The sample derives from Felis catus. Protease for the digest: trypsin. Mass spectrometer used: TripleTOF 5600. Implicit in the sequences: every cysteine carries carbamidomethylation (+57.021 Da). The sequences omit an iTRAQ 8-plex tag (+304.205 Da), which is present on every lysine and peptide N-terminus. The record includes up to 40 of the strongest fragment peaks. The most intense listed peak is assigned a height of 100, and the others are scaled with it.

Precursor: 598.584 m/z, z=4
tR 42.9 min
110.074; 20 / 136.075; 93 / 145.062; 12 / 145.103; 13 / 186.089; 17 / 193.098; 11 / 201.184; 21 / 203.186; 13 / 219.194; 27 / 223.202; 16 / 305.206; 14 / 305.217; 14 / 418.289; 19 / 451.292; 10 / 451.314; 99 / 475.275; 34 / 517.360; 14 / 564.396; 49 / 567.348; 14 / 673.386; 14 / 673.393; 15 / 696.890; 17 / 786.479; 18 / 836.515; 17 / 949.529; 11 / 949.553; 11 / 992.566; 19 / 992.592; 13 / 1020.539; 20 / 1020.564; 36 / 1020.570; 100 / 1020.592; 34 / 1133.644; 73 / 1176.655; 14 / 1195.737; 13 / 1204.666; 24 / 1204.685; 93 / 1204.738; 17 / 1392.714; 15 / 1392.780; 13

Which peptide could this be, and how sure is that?
RPDLYALAMGYSGQLK
Certainty: almost certain
Other contenders: none found

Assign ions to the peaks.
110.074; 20 [?] / 136.075; 93 [immonium Y] / 145.062; 12 [?] / 145.103; 13 [?] / 186.089; 17 [?] / 193.098; 11 [?] / 201.184; 21 [?] / 203.186; 13 [?] / 219.194; 27 [?] / 223.202; 16 [?] / 305.206; 14 [?] / 305.217; 14 [?] / 418.289; 19 [?] / 451.292; 10 [?] / 451.314; 99 [y1] / 475.275; 34 [b5^2] / 517.360; 14 [?] / 564.396; 49 [y2] / 567.348; 14 [?] / 673.386; 14 [?] / 673.393; 15 [b3] / 696.890; 17 [b10^2] / 786.479; 18 [b4] / 836.515; 17 [y5] / 949.529; 11 [b5] / 949.553; 11 [?] / 992.566; 19 [?] / 992.592; 13 [?] / 1020.539; 20 [?] / 1020.564; 36 [?] / 1020.570; 100 [b6] / 1020.592; 34 [?] / 1133.644; 73 [b7] / 1176.655; 14 [?] / 1195.737; 13 [?] / 1204.666; 24 [?] / 1204.685; 93 [b8] / 1204.738; 17 [?] / 1392.714; 15 [?] / 1392.780; 13 [b10]

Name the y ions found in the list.
y1, y2 and y5.